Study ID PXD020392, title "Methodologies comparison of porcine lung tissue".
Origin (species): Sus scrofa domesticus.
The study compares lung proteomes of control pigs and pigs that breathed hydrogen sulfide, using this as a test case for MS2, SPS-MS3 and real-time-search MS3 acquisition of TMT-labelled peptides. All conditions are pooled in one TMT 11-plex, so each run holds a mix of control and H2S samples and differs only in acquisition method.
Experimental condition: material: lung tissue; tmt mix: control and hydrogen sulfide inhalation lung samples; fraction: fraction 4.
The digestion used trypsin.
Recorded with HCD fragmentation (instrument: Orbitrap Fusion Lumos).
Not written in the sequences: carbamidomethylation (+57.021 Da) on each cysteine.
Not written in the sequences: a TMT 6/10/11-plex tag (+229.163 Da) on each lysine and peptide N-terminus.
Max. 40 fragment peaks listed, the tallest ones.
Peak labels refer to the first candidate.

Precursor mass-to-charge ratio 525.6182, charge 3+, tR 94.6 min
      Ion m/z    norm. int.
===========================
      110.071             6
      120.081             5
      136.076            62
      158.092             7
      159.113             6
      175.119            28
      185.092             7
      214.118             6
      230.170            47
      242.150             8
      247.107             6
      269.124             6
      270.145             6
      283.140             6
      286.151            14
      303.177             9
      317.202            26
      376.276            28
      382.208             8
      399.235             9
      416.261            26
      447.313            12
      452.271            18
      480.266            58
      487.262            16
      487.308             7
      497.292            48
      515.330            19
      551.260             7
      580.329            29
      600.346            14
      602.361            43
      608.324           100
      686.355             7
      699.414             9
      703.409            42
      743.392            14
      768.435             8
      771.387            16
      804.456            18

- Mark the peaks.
  175.119 = y1, 303.177 = y2, 416.261 = y3, 515.330 = y4, 602.361 = y5, 703.409 = y6, 804.456 = y7, 317.202 = b1, 480.266 = b2, 608.324 = b3, 771.387 = b4, 158.092 = y1-NH3, 286.151 = y2-NH3, 399.235 = y3-NH3, 452.271 = a2, 580.329 = a3, 743.392 = a4, 242.150 = int. LQ, 136.076 = Imm-Y, 230.170 = tag ion

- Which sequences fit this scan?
  SYQYTTSVLQR - confident, 99%